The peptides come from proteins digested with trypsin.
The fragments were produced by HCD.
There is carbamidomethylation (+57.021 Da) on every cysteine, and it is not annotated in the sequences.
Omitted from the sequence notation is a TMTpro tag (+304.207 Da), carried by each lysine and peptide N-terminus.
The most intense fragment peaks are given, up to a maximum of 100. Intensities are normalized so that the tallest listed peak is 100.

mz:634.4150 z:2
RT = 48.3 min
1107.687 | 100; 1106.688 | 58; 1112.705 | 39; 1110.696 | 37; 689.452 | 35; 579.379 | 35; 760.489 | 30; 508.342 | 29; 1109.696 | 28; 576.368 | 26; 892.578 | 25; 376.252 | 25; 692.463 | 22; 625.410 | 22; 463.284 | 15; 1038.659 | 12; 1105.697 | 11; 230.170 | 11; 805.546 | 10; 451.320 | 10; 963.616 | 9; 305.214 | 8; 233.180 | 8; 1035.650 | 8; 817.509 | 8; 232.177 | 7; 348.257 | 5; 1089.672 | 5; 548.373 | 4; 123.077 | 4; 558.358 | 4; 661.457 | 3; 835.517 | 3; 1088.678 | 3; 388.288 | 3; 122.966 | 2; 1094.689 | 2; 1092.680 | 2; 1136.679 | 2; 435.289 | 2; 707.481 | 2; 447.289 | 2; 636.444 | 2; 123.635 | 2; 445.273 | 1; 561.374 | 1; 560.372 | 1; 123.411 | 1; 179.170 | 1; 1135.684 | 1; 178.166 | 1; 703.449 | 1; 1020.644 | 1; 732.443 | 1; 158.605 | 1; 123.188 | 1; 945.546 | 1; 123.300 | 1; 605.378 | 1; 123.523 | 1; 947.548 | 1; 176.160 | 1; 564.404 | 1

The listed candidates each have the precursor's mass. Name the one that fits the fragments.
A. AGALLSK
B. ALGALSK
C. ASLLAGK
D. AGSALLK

(C)
Matches among the b and y ions: 4 for A, 4 for B, 12 for C and 5 for D.

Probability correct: 99%
Matched peaks: y1 451.32; y2 508.34; y3 579.38; y4 692.46; y5 805.55; y6 892.58; b1 376.25; b2 463.28; b3 576.37; b4 689.45; b5 760.49; b6 817.51; b2-H2O 445.27; b3-H2O 558.36; a1 348.26; a2 435.29; a3 548.37; a4 661.46; precursor-H2O^2 625.41; tag ion 305.21